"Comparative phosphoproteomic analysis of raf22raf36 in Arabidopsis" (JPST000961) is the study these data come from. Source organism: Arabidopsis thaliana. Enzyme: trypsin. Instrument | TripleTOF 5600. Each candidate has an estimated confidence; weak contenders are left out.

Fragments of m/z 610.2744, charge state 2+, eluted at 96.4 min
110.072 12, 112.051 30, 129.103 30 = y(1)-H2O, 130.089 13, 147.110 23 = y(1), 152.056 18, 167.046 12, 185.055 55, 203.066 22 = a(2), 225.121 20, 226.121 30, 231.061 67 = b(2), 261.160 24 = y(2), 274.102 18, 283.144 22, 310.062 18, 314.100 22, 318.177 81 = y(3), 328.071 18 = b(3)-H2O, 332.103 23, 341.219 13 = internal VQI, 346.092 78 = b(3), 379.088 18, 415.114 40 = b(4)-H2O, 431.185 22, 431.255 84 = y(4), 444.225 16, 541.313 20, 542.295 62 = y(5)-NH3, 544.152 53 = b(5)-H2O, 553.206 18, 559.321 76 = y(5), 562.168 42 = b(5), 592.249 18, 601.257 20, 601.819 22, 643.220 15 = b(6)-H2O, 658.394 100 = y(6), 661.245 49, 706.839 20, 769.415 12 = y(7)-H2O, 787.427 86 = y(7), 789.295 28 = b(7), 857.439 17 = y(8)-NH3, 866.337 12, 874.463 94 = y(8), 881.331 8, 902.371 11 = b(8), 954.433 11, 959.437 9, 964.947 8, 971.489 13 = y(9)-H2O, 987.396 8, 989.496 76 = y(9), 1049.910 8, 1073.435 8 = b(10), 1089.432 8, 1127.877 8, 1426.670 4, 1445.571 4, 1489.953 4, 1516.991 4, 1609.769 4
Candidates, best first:
* DDDSEVQIGNK | confident, 99%
Modifications: none
Formula: C48H78N14O23
Theoretical neutral mass: 1218.5364 Da
Error: -1.8 ppm
Share of listed intensity explained: 66%
Bonds covered: 9 of 10
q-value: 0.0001
Order not fixed by the main ion series: none